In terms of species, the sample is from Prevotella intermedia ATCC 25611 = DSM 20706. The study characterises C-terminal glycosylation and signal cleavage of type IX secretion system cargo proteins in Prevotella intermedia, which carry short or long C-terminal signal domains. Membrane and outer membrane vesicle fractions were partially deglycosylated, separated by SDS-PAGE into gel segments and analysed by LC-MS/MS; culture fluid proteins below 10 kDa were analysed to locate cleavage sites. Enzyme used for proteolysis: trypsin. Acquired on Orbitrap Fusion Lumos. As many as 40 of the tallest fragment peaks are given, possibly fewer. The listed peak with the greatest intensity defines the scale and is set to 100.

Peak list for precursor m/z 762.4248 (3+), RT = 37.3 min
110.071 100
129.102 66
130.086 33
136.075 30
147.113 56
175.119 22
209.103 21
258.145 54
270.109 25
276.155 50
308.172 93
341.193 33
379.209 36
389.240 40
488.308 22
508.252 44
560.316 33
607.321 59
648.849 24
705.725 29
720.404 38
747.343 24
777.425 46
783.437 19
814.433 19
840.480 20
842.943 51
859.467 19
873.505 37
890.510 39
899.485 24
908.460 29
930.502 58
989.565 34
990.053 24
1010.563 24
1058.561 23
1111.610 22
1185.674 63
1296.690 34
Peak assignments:
147.113  y(1)
276.155  y(2)
389.240  y(3)
488.308  y(4)
873.505  y(8)
1010.563  y(9)
1111.610  y(10)
1296.690  y(12)
648.849  y(12)^2
783.437  y(15)^2
705.725  y(20)^3
308.172  b(3)
379.209  b(4)
508.252  b(5)
607.321  b(6)
720.404  b(7)
777.425  b(8)
890.510  b(9)
842.943  b(17)^2
899.485  b(18)^2
129.102  y(1)-H2O
130.086  y(1)-NH3
258.145  y(2)-H2O
209.103  int HA
110.071  Imm-H
Peptide matches:
  LGHAEVLGLVGQTHSNAIVIEK [near certain]
Mods: none
Precursor mass error: -0.6 ppm
Matched intensity: 70%
Bonds covered: 17 of 21
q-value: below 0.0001
From protein: 4-hydroxy-3-methylbut-2-enyl diphosphate reductase (ispH, A0A0S3UGF2)
Residues the ladder does not order: L1-G2, G11-Q12, S15-A17